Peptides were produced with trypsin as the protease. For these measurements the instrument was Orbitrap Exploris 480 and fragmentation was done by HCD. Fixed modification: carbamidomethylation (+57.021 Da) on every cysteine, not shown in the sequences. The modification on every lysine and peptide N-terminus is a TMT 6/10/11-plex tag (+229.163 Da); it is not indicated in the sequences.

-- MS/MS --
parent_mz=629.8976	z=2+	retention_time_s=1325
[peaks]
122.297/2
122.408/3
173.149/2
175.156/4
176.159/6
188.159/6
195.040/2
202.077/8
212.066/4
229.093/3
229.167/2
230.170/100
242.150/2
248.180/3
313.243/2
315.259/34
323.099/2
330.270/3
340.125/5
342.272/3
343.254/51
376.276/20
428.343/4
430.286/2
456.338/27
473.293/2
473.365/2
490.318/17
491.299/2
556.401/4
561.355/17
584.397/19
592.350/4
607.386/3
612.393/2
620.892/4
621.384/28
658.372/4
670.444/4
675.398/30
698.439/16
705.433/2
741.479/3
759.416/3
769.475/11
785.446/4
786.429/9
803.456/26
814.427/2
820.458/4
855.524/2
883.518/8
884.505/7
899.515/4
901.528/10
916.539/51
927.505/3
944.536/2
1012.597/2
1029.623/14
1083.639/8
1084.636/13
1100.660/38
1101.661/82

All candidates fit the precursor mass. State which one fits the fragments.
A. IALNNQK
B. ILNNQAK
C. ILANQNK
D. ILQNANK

(D)
Count of matched b and y ions: 4 for A, 6 for B, 8 for C and 12 for D.

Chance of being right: 0.99
Labelled peaks: 230.17 intact tag; 916.54 y6; 343.25 b1; 315.26 a1; 675.40 y4; 621.38 prec-NH3++; 456.34 b2; 803.46 y5; 376.28 y1; 584.40 b3; 561.36 y3; 490.32 y2; 698.44 b4; 769.48 b5; 786.43 y5-NH3; 883.52 b6; 620.89 prec-H2O++; 556.40 a3; 428.34 a2; 899.52 y6-NH3; 658.37 y4-NH3; 670.44 a4; 741.48 a5; 473.29 y2-NH3; 242.15 int(LQ); 855.52 a6